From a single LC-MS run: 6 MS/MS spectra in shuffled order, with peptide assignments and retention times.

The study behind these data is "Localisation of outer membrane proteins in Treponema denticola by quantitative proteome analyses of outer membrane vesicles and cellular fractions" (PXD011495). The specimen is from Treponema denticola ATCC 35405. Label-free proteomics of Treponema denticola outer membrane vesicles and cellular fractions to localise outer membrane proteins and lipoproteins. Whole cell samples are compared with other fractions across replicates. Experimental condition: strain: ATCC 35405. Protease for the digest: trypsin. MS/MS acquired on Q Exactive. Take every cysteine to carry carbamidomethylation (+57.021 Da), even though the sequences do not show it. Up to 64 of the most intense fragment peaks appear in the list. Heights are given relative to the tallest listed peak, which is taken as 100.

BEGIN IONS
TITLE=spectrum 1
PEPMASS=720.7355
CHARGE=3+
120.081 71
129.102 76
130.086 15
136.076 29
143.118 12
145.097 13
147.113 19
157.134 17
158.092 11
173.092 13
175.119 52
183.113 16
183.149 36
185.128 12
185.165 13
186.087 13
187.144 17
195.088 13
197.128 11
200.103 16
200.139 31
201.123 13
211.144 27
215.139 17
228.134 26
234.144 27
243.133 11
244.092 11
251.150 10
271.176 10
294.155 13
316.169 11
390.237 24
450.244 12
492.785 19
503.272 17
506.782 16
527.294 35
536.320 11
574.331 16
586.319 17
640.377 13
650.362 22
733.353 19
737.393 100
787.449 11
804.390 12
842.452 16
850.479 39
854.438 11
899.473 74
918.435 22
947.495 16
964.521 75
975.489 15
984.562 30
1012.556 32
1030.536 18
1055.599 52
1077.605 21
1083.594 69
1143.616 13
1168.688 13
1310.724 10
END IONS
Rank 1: AQFRPLEGLAINISNTFIR - confident, 99%
Fragment ions: {"120.081": "F immonium", "157.134": "int LA-CO", "158.092": "y1-NH3", "175.119": "y1", "183.113": "int IS-H2O", "183.149": "int PL-CO", "185.128": "int LA", "200.103": "b2", "200.139": "int IN-CO", "201.123": "int IS", "211.144": "int PL", "228.134": "int IN", "243.133": "b4-H2O²⁺", "271.176": "y2-NH3", "450.244": "b8²⁺", "503.272": "b4", "506.782": "b9²⁺", "536.320": "y4", "650.362": "y5", "737.393": "y6", "842.452": "b7", "850.479": "y7", "899.473": "b8", "947.495": "y8-NH3", "964.521": "y8", "984.562": "a9", "1012.556": "b9", "1055.599": "a10", "1077.605": "y9", "1083.594": "b10", "1310.724": "b12"}
RT: 78.6 min

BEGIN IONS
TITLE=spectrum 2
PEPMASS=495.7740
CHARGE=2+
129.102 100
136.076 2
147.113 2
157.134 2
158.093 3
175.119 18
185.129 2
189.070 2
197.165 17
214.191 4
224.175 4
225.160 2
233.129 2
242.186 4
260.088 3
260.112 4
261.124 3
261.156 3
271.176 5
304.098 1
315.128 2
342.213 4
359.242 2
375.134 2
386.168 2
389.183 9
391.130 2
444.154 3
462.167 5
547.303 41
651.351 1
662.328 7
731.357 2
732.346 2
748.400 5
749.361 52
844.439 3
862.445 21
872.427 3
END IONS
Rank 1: KISDGMAIR - confident, 99%
Fragment ions: {"157.134": "int AI-CO", "158.093": "y1-NH3", "175.119": "y1", "185.129": "int AI", "189.070": "int GM", "214.191": "a2", "224.175": "b2-H2O", "225.160": "b2-NH3", "242.186": "b2", "260.088": "int SDG", "271.176": "y2-NH3", "304.098": "int DGM", "342.213": "y3-NH3", "359.242": "y3", "375.134": "int DGMA", "391.130": "int SDGM", "547.303": "y5", "662.328": "y6", "731.357": "y7-H2O", "749.361": "y7", "844.439": "y8-H2O", "862.445": "y8"}
RT: 32.7 min

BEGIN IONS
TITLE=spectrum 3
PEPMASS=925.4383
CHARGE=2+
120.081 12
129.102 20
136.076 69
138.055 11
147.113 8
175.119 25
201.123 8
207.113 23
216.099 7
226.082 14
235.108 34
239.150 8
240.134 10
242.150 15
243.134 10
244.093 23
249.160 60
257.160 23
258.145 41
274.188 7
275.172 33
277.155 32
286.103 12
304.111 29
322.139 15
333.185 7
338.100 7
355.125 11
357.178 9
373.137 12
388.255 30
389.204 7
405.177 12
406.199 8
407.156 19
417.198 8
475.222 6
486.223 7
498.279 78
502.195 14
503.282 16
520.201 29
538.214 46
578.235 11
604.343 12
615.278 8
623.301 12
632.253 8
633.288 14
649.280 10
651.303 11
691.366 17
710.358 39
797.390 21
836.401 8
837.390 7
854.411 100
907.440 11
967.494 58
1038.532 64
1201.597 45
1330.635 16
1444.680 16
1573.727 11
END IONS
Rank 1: YLENEYALGSPDSHVR - confident, 99%
Fragment ions: {"136.076": "Y immonium", "175.119": "y1", "207.113": "int YA-CO", "216.099": "int EN-CO", "226.082": "int EN-H2O", "235.108": "int YA", "240.134": "int LGS-H2O", "242.150": "int ALG", "243.134": "int LE", "244.093": "int EN", "249.160": "a2", "257.160": "y2-NH3", "258.145": "int LGS", "274.188": "y2", "277.155": "b2", "355.125": "int ENE-H2O", "357.178": "int LEN", "373.137": "int ENE", "406.199": "b3", "407.156": "int NEY", "498.279": "y4", "632.253": "b5-NH3", "649.280": "b5", "710.358": "y6", "797.390": "y7", "836.401": "y8-H2O", "837.390": "y8-NH3", "854.411": "y8", "967.494": "y9", "1038.532": "y10", "1201.597": "y11", "1330.635": "y12", "1444.680": "y13", "1573.727": "y14"}
RT: 49.2 min

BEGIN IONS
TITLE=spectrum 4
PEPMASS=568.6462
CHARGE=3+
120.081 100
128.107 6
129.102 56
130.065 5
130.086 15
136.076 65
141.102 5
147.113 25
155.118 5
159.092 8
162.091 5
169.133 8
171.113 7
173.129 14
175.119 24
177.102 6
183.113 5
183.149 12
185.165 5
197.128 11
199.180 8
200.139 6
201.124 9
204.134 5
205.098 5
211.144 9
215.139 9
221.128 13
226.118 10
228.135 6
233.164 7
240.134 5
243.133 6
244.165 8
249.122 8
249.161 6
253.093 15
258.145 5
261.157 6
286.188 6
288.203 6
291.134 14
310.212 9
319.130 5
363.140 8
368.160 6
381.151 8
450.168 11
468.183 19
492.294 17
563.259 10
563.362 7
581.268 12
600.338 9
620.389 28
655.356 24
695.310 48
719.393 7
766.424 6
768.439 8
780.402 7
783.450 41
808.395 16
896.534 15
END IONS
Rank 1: HDQSINILYGFLRK - confident, 99%
Fragment ions: {"120.081": "F immonium", "129.102": "y1-H2O", "130.086": "y1-NH3", "136.076": "Y immonium", "147.113": "y1", "173.129": "int SI-CO", "177.102": "int GF-CO", "183.113": "int SI-H2O", "200.139": "y3-NH3²⁺", "201.124": "int SI", "205.098": "int GF", "228.135": "int IN", "233.164": "int FL-CO", "253.093": "b2", "261.157": "int FL", "286.188": "y2-NH3", "291.134": "b5²⁺", "363.140": "b3-H2O", "368.160": "int YGF", "381.151": "b3", "450.168": "b4-H2O", "468.183": "b4", "563.259": "b5-H2O", "563.362": "y4", "581.268": "b5", "620.389": "y5", "695.310": "b6", "766.424": "y6-NH3", "780.402": "a7", "783.450": "y6", "808.395": "b7", "896.534": "y7"}
RT: 74.1 min

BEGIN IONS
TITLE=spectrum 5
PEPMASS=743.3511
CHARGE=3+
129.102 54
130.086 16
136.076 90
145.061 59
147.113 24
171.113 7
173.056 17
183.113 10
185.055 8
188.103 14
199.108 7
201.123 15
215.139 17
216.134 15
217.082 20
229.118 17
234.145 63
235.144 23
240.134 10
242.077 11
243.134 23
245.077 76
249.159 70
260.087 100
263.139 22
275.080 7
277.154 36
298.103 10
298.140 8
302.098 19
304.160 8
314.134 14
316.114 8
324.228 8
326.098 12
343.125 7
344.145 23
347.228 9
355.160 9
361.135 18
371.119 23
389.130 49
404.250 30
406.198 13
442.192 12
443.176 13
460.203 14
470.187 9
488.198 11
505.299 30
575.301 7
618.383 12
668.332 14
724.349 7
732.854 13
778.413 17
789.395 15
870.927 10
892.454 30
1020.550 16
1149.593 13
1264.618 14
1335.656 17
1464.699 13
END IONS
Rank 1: SGDEVYLEADEKNCLTGLSK - confident, 99%
Fragment ions: {"129.102": "y1-H2O", "130.086": "y1-NH3", "136.076": "Y immonium", "145.061": "b2", "147.113": "y1", "171.113": "int GL", "173.056": "int GD", "183.113": "int LS-H2O", "201.123": "int LS", "215.139": "int LT", "216.134": "y2-H2O", "217.082": "int DE-CO", "229.118": "int EV", "234.145": "y2", "235.144": "int VY-CO", "242.077": "b3-H2O", "243.134": "int LE", "245.077": "int DE", "249.159": "int YL-CO", "260.087": "b3", "263.139": "int VY", "275.080": "int NC", "277.154": "int YL", "298.103": "int EAD-H2O", "302.098": "int GDE", "316.114": "int EAD", "344.145": "int DEV", "347.228": "y3", "361.135": "a4", "371.119": "b4-H2O", "389.130": "b4", "404.250": "y4", "406.198": "int YLE", "460.203": "a5", "470.187": "b5-H2O", "488.198": "b5", "505.299": "y5", "575.301": "y10²⁺", "618.383": "y6", "668.332": "y12²⁺", "732.854": "y13²⁺", "778.413": "y7", "789.395": "y14²⁺", "870.927": "y15²⁺", "892.454": "y8", "1020.550": "y9", "1149.593": "y10", "1264.618": "y11", "1335.656": "y12", "1464.699": "y13"}
RT: 58.3 min

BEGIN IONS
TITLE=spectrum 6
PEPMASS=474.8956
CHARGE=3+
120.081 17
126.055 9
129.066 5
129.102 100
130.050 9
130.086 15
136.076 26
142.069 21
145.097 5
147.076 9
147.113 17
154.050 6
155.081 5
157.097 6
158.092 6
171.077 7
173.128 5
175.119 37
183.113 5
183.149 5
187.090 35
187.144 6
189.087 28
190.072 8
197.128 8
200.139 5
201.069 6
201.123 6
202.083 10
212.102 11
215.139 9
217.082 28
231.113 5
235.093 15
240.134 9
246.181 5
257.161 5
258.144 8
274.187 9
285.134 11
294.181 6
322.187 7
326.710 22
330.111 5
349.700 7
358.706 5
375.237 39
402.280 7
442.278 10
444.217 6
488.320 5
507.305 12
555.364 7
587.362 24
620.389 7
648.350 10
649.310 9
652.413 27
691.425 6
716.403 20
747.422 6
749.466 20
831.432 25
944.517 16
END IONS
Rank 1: MMSELDEGQKVR - confident, 99%
Fragment ions: {"158.092": "y1-NH3", "175.119": "y1", "235.093": "a2", "257.161": "y2-NH3", "274.187": "y2", "294.181": "y5²⁺", "349.700": "y6-H2O²⁺", "358.706": "y6²⁺", "402.280": "y3", "587.362": "y5", "716.403": "y6", "831.432": "y7", "944.517": "y8"}
RT: 35.4 min